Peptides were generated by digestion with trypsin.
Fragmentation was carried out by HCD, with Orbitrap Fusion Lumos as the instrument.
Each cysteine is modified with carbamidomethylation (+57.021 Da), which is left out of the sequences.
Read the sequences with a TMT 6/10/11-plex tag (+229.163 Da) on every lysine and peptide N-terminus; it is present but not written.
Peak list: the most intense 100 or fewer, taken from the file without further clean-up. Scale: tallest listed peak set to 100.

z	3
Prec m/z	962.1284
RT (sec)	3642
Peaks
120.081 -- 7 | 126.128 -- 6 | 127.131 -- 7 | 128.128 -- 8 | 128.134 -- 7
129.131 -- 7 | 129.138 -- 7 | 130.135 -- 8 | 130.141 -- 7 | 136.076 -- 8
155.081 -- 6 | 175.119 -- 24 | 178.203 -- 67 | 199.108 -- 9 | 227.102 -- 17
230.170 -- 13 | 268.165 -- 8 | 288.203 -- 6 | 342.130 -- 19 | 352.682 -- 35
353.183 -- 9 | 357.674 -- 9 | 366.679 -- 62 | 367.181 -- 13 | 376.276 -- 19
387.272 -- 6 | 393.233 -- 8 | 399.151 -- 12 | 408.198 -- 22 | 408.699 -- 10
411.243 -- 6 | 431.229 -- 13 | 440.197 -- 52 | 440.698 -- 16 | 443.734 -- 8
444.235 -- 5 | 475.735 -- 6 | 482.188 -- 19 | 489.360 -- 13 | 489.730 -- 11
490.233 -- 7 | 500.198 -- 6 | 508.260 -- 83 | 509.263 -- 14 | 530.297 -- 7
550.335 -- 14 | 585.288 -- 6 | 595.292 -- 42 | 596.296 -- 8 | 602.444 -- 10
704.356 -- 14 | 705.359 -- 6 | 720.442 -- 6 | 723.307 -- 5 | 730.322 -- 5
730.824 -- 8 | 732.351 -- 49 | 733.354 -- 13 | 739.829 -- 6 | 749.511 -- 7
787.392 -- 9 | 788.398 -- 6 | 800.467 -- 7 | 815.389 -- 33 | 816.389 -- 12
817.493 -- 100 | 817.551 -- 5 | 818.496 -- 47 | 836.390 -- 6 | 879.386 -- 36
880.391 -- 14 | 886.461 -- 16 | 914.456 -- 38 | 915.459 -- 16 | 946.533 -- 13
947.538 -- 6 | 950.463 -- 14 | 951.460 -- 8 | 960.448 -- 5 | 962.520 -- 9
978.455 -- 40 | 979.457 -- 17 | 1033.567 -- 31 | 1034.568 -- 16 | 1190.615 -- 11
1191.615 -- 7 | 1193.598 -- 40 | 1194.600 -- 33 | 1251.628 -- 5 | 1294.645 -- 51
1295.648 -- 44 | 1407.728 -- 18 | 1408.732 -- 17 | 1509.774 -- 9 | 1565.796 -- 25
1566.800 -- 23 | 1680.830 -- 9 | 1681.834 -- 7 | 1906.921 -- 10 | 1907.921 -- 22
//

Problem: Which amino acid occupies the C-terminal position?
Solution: Arginine [R].

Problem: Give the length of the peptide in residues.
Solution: Residue count: 23.

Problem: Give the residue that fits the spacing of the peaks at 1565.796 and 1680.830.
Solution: The residue matching the gap of 115.034 is aspartate (D), residue mass 115.027.

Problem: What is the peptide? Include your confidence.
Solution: YN[Deamidated]SHM[Oxidation]VPEDGTLTCSEPGIYVLR (0.99)

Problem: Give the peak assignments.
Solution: y1+ at 175.119; y2+ at 288.203; y3+ at 387.272; y4+ at 550.335; y6+ at 720.442; y7+ at 817.493; y8+ at 946.533; y9+ at 1033.567; y10+ at 1193.598; y11+ at 1294.645; y12+ at 1407.728; y14+ at 1565.796; y15+ at 1680.830; y17+ at 1906.921; b1+ at 393.233; b2+ at 508.260; b3+ at 595.292; b4+ at 732.351; b4++ at 366.679; b5+ at 879.386; b5++ at 440.197; b6+ at 978.455; b6++ at 489.730; y7-NH3+ at 800.467; b4-H2O++ at 357.674; b5-CH4SO+ at 815.389; b6-CH4SO+ at 914.456; b6-H2O+ at 960.448; b11-H2O++ at 730.322; a4+ at 704.356; a6+ at 950.463; internal PG at 155.081; internal PE-CO at 199.108; internal PE at 227.102; internal PGI at 268.165; internal PED at 342.130; internal PEDG at 399.151; internal PGIY at 431.229; internal PEDGT at 500.198; internal PGIYV at 530.297; Y immonium at 136.076; tag ion at 230.170; reporter at 126.128; reporter at 127.131; reporter at 128.128; reporter at 128.134; reporter at 129.131; reporter at 129.138; reporter at 130.135; reporter at 130.141; b4++ iso1 at 367.181; b5++ iso1 at 440.698; b6++ iso1 at 490.233; b2+ iso1 at 509.263; b3+ iso1 at 596.296; a4+ iso1 at 705.359; b11-H2O++ iso1 at 730.824; b4+ iso1 at 733.354; b5-CH4SO+ iso1 at 816.389; y7+ iso1 at 818.496; b5+ iso1 at 880.391; b6-CH4SO+ iso1 at 915.459; y8+ iso1 at 947.538; a6+ iso1 at 951.460; b6+ iso1 at 979.457; y9+ iso1 at 1034.568; y10+ iso1 at 1194.600; y11+ iso1 at 1295.648; y12+ iso1 at 1408.732; y14+ iso1 at 1566.800; y15+ iso1 at 1681.834; y17+ iso1 at 1907.921

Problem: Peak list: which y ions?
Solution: y1, y2, y3, y4, y6, y7, y8, y9, y10, y11, y12, y14, y15 and y17.

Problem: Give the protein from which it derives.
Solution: SEC14-like protein 2 (Sec14l2, Q99J08), residues 342 to 364.